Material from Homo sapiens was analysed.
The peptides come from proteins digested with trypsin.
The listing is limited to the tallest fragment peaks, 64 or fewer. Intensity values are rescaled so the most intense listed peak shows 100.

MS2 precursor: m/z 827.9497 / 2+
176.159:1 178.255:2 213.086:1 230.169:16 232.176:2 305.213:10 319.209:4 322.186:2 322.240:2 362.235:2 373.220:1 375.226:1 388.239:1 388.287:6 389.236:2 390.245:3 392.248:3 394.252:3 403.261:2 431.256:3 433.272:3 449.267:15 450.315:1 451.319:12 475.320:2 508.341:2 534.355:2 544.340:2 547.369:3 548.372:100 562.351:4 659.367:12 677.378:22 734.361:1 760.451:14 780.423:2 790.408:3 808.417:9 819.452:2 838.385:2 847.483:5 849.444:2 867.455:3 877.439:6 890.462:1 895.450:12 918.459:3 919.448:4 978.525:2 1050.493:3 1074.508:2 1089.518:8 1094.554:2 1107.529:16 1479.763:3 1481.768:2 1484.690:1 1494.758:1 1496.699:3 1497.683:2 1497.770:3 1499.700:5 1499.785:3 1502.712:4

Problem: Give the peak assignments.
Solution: 451.32 y1 | 548.37 y2 | 760.45 y4 | 847.48 y5 | 433.27 b1 | 808.42 b4 | 895.45 b5 | 1107.53 b7 | 790.41 b4-18 | 877.44 b5-18 | 1089.52 b7-18 | 780.42 a4 | 867.46 a5 | 213.09 int PD | 305.21 intact tag

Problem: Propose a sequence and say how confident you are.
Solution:
1. [TMTpro]-QLDM[Oxidation]SPDPK[TMTpro]	0.98